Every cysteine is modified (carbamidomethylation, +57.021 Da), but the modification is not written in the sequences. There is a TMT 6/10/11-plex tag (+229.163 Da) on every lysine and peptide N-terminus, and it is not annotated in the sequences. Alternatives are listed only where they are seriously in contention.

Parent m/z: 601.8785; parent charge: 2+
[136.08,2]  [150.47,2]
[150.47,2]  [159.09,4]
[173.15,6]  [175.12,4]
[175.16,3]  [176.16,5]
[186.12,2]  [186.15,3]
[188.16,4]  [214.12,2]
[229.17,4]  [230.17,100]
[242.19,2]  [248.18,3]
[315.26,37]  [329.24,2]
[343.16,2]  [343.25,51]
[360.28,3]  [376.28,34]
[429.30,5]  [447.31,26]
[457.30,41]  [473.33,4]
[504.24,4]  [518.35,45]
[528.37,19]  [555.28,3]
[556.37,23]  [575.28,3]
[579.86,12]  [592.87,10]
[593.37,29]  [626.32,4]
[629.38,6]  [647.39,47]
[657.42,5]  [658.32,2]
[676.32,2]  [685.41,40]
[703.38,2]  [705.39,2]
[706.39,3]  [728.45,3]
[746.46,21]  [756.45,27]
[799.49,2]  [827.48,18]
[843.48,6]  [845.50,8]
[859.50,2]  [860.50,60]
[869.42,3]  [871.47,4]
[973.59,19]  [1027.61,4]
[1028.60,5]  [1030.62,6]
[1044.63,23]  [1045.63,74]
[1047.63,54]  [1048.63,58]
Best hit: INVEAAK
Estimated confidence: 99%
PTMs: only the fixed ones
Calculated mass: 1201.7436 Da
Share of listed intensity explained: 65%
Bonds covered: 6 of 6
Taxon: Chaetomium thermophilum
Peak assignments: {"int NV-CO": 186.12, "int NV": 214.12, "whole tag": 230.17, "a_1": 315.26, "int NVE": 343.16, "b_1": 343.25, "y_1": 376.28, "a_2": 429.30, "y_2": 447.31, "b_2": 457.30, "y_3": 518.35, "a_3": 528.37, "b_3": 556.37, "precursor-H2O(2+)": 592.87, "precursor-NH3(2+)": 593.37, "y_4-H2O": 629.38, "y_4": 647.39, "b_4": 685.41, "y_5-H2O": 728.45, "y_5": 746.46, "b_5": 756.45, "a_6": 799.49, "b_6": 827.48, "y_6-NH3": 843.48, "y_6": 860.50}

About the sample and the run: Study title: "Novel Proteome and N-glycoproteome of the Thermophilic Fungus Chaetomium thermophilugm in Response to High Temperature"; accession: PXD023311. The sample was obtained from Thermochaetoides thermophila. Sample details: strain: CGMCC 3.17990; material: mycelium; medium: CCM medium; time: 3 days growth; temperature: 30, 50 and 55 °C mixed in one TMT set; fraction: 5. Cleavage enzyme: trypsin. Instrument and fragmentation method: Q Exactive Plus, HCD.